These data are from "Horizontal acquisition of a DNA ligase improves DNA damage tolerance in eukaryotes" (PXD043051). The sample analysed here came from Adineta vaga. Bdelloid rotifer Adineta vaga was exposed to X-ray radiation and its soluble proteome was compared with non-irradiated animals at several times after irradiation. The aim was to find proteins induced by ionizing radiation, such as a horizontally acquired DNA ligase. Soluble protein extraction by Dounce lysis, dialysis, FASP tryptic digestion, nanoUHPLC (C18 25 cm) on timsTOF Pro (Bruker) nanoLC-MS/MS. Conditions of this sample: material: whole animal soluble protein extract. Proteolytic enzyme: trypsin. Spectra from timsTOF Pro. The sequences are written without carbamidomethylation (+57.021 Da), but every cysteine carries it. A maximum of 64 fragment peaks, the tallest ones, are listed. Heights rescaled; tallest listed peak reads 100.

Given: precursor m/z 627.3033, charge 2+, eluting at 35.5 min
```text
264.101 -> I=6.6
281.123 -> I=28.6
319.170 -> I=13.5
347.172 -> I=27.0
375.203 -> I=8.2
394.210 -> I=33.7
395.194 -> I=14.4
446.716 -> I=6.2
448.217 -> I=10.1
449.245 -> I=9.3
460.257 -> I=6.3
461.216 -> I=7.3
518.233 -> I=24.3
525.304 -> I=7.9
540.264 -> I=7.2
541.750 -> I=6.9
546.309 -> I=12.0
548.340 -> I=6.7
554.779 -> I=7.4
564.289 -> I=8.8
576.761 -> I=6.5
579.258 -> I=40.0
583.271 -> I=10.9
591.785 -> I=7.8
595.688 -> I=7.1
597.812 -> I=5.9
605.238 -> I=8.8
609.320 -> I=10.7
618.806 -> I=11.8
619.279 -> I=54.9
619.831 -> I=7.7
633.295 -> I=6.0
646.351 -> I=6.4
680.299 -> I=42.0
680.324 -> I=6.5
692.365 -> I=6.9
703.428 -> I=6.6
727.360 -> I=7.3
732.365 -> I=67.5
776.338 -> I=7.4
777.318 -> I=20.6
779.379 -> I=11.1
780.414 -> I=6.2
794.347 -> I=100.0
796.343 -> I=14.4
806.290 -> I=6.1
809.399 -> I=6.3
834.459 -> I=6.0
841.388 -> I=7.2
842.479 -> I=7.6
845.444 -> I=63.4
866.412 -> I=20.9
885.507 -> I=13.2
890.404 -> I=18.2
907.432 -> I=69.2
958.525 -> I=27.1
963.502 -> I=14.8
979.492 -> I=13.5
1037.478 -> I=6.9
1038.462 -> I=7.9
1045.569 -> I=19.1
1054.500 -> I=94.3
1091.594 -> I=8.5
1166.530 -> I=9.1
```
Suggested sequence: AQFLNTMEGSR
Conf.: confident
Calculated monoisotopic mass: 1252.5870 Da
Mass error: +4.0 ppm
Cleavages seen: 8 of 10
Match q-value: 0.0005
Observed mass: 1252.592 Da
Residues whose order the peaks leave open: G9-R11
Peak annotations:
281.123: y5-H2O++
319.170: y3
347.172: b3
375.203: int(FLN)
448.217: y4
460.257: b4
579.258: y5
583.271: y10-NH3++
591.785: y10++
680.299: y6
776.338: y7-H2O
777.318: y7-NH3
794.347: y7
890.404: y8-NH3
907.432: y8
1037.478: y9-NH3
1054.500: y9